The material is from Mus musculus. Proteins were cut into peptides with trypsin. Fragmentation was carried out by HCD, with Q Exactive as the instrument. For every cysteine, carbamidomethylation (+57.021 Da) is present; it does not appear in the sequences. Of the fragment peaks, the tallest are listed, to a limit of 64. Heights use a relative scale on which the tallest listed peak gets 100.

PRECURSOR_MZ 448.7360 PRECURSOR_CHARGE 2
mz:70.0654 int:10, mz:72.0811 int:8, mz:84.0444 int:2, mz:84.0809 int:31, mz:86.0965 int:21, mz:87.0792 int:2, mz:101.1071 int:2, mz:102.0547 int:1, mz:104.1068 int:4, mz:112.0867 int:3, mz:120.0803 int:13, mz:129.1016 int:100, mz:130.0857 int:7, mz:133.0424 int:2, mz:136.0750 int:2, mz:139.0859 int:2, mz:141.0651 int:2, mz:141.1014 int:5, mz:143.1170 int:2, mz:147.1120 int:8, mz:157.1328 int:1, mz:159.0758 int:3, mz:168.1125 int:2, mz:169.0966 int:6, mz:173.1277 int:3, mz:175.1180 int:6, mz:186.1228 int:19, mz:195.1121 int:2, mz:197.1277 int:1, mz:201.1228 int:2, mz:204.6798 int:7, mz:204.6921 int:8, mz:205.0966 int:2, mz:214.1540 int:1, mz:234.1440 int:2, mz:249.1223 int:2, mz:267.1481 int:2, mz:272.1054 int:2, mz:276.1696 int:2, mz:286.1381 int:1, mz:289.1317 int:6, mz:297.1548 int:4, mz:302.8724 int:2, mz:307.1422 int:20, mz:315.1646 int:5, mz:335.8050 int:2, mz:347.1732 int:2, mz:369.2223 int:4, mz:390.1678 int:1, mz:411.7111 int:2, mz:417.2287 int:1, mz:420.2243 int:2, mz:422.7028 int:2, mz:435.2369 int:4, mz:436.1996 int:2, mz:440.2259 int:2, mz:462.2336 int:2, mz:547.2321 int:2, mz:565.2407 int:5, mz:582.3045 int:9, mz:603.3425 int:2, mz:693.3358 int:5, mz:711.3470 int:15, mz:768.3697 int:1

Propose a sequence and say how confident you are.
GKEFKCK
Conf.: 99%
Also possible: none

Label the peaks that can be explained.
147.1120 [y1 +K], 307.1422 [y2 +C], 435.2369 [y3 +K], 582.3045 [y4 +F], 711.3470 [y5 +E], 420.2243 [y6++ +K], 186.1228 [b2 +GK], 315.1646 [b3 +E], 462.2336 [b4 +F], 129.1016 [y1-H2O], 130.0857 [y1-NH3], 289.1317 [y2-H2O], 417.2287 [y3-H2O], 693.3358 [y5-H2O], 347.1732 [y5-H2O++], 411.7111 [y6-NH3++], 168.1125 [b2-H2O], 169.0966 [b2-NH3], 297.1548 [b3-H2O], 440.2259 [precursor-NH3++], 436.1996 [internal-FKC], 565.2407 [internal-EFKC], 84.0444 [imm. E-H2O], 84.0809 [imm. K-NH3], 101.1071 [imm. K], 102.0547 [imm. E], 120.0803 [imm. F], 133.0424 [imm. C(cam)]

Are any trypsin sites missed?
The sequence shows 2: after K2 and K5.